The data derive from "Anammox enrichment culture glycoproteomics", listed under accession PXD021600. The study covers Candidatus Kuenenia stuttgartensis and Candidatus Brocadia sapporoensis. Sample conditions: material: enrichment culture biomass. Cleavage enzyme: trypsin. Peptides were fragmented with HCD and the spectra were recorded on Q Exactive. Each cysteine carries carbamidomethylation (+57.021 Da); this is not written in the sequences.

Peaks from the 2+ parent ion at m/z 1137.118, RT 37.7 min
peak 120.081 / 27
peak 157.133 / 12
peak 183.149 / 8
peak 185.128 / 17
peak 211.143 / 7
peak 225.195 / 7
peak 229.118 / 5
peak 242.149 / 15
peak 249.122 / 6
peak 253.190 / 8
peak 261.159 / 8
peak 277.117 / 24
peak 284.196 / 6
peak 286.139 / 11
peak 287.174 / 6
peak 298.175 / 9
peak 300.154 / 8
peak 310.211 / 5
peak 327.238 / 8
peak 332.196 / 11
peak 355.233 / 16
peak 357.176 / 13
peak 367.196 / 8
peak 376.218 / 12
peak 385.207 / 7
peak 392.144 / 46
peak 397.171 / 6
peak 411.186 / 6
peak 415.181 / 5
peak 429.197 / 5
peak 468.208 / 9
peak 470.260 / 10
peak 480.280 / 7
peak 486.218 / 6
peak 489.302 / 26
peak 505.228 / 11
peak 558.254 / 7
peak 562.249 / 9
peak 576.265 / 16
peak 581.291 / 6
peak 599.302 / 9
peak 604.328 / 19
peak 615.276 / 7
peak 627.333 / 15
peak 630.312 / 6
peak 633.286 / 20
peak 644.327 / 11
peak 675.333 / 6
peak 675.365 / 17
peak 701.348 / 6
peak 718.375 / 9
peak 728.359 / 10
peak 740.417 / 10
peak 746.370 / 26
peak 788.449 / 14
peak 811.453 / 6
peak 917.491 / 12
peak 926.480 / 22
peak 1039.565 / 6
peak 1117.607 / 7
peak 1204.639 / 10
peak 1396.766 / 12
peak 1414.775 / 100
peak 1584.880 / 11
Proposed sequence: AIFEDLGIPLSSIELADLGTAK 99%
Molecular formula: C103H169N23O34; Protein's organism: Kuenenia stuttgartiensis
Annotation:
1414.78	y(14)
392.14	internal FED
120.08	immonium F
489.30	y(5)
746.37	b(7)
277.12	internal FE
604.33	y(6)
675.37	y(7)
185.13	b(2)
576.27	b(5)
627.33	internal PLSSIE
788.45	y(8)
357.18	internal ADLG
157.13	a(2)
376.22	y(4)
1396.77	y(14)-18
917.49	y(9)
286.14	internal DLG
505.23	internal IFED
332.20	b(3)
1584.88	y(16)
1204.64	y(12)
728.36	b(7)-18
298.18	internal PLS
718.38	a(7)
300.15	internal LAD
183.15	internal IP-28
261.16	internal IF
558.25	b(5)-18
211.14	internal IP
385.21	internal PLSS
1117.61	y(11)
249.12	internal FE-28
284.20	internal LGI
229.12	internal DL
429.20	internal ELAD
415.18	internal EDLG